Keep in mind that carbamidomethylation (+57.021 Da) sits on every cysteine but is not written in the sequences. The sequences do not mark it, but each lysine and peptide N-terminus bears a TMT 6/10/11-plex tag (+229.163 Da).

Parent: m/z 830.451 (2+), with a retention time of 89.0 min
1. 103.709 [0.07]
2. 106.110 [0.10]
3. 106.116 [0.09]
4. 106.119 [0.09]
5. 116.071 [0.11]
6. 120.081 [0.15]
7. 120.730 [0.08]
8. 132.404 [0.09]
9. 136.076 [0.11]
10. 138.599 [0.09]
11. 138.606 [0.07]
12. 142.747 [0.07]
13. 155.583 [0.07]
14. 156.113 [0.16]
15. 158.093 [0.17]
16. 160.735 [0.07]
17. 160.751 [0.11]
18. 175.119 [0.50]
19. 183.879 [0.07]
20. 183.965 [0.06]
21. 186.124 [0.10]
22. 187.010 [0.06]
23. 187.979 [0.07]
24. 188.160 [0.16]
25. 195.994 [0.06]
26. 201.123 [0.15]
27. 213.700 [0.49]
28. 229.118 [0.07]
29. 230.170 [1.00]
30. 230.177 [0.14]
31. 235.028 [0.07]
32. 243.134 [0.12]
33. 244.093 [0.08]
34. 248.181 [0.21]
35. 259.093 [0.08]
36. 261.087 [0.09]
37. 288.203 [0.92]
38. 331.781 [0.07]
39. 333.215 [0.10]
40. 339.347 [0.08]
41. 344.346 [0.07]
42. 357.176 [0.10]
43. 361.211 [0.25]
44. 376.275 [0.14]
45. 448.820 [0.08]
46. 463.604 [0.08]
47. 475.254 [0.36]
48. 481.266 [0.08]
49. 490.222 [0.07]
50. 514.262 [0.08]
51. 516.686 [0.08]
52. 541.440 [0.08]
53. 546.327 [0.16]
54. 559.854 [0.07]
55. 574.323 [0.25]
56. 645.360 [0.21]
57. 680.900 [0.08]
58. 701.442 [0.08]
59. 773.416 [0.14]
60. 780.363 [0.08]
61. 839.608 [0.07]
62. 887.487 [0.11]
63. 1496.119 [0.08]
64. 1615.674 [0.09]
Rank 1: MNVALEELQDLR - firm
Modified residues: only the fixed ones | Monoisotopic mass: 1658.8864 Da | Explained intensity: 46% | Backbone bonds with an ion: 7 of 11 | Organism: Drosophila melanogaster | Observed mass: 1658.887 Da | Residues the ladder does not order: L5-E6, E7-D10
Assigned peaks:
mz,ion
175.119,y_1
288.203,y_2
773.416,y_6
361.211,b_1
475.254,b_2
574.323,b_3
645.360,b_4
887.487,b_6
158.093,y_1-17
514.262,y_4-17
333.215,a_1
546.327,a_3
357.176,int(LQD)
230.170,whole tag

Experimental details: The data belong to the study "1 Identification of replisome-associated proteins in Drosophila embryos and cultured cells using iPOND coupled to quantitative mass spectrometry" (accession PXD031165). The analysed material came from Drosophila melanogaster. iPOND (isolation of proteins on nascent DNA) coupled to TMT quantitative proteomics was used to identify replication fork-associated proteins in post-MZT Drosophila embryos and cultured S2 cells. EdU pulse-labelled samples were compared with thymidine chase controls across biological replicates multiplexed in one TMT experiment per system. Sample conditions: material: whole embryos; time: 3-5 h after egg laying (post-MZT); extract: iPOND streptavidin pull-down of EdU-labelled nascent chromatin; multiplexed conditions: EdU pulse and thymidine chase replicates. Protein digestion was performed with trypsin. Fragmentation: HCD.